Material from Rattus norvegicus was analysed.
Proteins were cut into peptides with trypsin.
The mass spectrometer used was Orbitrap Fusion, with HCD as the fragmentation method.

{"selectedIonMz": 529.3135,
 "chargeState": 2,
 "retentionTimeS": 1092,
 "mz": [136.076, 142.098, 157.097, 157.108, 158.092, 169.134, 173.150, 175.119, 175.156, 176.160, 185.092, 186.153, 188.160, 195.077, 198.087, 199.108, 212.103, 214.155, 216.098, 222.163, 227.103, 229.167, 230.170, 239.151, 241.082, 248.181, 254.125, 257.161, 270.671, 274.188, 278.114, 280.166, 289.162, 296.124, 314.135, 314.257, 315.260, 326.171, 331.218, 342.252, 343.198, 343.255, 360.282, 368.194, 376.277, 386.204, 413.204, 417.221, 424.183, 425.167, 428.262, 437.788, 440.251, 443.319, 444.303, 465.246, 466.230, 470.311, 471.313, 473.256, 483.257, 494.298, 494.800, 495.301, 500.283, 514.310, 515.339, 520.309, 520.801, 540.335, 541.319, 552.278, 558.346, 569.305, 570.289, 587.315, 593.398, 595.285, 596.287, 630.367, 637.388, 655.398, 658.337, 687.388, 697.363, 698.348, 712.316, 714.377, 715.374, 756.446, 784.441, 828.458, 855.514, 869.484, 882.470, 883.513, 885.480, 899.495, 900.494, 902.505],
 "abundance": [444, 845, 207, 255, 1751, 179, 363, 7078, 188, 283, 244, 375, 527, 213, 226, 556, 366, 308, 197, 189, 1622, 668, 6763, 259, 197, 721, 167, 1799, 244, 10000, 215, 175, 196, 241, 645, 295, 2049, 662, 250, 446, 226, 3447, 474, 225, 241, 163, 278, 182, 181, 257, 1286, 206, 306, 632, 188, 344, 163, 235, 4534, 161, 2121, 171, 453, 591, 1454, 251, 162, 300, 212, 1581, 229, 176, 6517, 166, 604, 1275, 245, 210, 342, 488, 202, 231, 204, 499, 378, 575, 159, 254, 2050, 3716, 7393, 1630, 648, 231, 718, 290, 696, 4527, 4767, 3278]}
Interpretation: [+229.1629]-LQSPEVR
Confidence: firm
Monoisotopic mass: 1056.6130 Da | Precursor error: -0.6 ppm | Backbone bonds with an ion: 6 of 6 | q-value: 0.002 | Residues the ladder does not order: none
Ion assignments: 175.12 = y1, 274.19 = y2, 500.28 = y4, 587.32 = y5, 715.37 = y6, 343.26 = b1, 471.31 = b2, 558.35 = b3, 655.40 = b4, 784.44 = b5, 883.51 = b6, 157.11 = y1-H2O, 158.09 = y1-NH3, 257.16 = y2-NH3, 386.20 = y3-NH3, 483.26 = y4-NH3, 569.31 = y5-H2O, 570.29 = y5-NH3, 697.36 = y6-H2O, 698.35 = y6-NH3, 540.34 = b3-H2O, 541.32 = b3-NH3, 637.39 = b4-H2O, 315.26 = a1, 443.32 = a2, 756.45 = a5, 855.51 = a6, 520.31 = precursor-H2O^2, 520.80 = precursor-NH3^2, 157.10 = internal SP-CO, 185.09 = internal SP, 198.09 = internal QS-H2O, 199.11 = internal PE-CO, 216.10 = internal QS, 227.10 = internal PE, 296.12 = internal SPE-H2O, 314.14 = internal SPE, 326.17 = internal PEV, 413.20 = internal SPEV, 230.17 = intact tag